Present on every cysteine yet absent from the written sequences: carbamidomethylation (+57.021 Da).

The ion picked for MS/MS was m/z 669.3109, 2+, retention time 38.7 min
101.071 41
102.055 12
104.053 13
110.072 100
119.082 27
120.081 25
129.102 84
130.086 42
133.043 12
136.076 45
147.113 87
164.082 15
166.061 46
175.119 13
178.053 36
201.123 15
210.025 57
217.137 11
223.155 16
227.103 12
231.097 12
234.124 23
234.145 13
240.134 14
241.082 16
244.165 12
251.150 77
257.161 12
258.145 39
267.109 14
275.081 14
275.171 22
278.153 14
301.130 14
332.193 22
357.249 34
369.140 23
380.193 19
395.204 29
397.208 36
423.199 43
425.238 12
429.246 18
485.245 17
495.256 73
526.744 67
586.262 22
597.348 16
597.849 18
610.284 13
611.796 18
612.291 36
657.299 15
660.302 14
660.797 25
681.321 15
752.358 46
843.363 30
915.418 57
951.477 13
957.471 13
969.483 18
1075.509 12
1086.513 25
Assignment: N(deam)GLHYAADYGQK [98%]
Modifications: deamidation on N1
Mass error: +1.8 ppm
Explained intensity: 59%
Backbone bonds with an ion: 10 of 11
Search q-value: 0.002
From protein: Myotrophin (PLOB_00001902, A0ABN8Q7F4)
Residues whose order the peaks leave open: G2-L3
Peak assignments: 101.071 = immonium Q | 110.072 = immonium H | 129.102 = y1-H2O | 130.086 = y1-NH3 | 136.076 = immonium Y | 147.113 = y1 | 223.155 = internal LH-CO | 251.150 = internal LH | 257.161 = y2-H2O | 258.145 = a3 | 275.171 = y2 | 301.130 = internal HY | 332.193 = y3 | 395.204 = a4 | 423.199 = b4 | 495.256 = y4 | 526.744 = y9^2 | 586.262 = b5 | 610.284 = y5 | 611.796 = y11^2 | 657.299 = b6 | 660.302 = prec-H2O^2 | 660.797 = prec-NH3^2 | 681.321 = y6 | 752.358 = y7 | 843.363 = b8 | 915.418 = y8

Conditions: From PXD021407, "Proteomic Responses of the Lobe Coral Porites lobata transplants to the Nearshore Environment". The analysed material came from Porites lobata. Conditions of this sample: material: coral fragment; extract: host S9 post-mitochondrial protein fraction, tryptic digest. Enzyme used for proteolysis: trypsin. The fragmentation method was HCD, and the measurements were made on Q Exactive.